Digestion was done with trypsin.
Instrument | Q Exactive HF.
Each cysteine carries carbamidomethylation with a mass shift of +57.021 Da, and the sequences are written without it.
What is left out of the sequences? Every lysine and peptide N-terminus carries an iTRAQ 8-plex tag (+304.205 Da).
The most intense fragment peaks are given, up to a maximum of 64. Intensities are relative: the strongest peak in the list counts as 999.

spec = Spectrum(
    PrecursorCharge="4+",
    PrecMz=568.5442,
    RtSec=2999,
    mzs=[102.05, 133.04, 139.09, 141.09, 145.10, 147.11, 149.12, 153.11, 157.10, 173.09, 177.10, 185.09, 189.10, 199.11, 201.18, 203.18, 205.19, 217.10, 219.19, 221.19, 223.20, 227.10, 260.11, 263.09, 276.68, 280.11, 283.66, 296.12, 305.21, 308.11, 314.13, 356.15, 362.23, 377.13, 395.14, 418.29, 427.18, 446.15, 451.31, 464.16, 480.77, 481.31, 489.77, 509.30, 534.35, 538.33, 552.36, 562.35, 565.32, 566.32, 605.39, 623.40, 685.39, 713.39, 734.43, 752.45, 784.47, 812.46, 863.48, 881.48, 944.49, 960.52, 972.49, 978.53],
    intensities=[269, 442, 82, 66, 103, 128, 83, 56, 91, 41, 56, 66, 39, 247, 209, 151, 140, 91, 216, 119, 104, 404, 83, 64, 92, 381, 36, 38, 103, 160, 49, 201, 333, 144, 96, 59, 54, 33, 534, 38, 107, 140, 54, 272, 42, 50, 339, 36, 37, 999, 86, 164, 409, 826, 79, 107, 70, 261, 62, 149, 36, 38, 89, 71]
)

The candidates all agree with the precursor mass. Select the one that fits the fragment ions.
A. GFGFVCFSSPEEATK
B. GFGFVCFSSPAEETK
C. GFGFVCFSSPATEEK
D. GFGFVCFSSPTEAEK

GFGFVCFSSPEEATK, candidate A. How many b and y ions match? 14 for A, 12 for B, 10 for C and 10 for D.

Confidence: firm
Fragment annotation:
451.31: y1
552.36: y2
276.68: y2 2+
623.40: y3
752.45: y4
881.48: y5
978.53: y6
489.77: y6 2+
362.23: b1
509.30: b2
566.32: b3
713.39: b4
812.46: b5
972.49: b6
534.35: y2-H2O
605.39: y3-H2O
734.43: y4-H2O
960.52: y6-H2O
480.77: y6-H2O 2+
481.31: a2
538.33: a3
685.39: a4
784.47: a5
944.49: a6
157.10: internal-SP-CO
173.09: internal-AT
185.09: internal-SP
199.11: internal-PE-CO
227.10: internal-PE
260.11: internal-VC
280.11: internal-CF-CO
296.12: internal-SPE-H2O
308.11: internal-CF
314.13: internal-SPE
356.15: internal-PEE
377.13: internal-CFS-H2O
395.14: internal-CFS
427.18: internal-PEEA
102.05: imm E
133.04: imm C(cam)
305.21: cleaved tag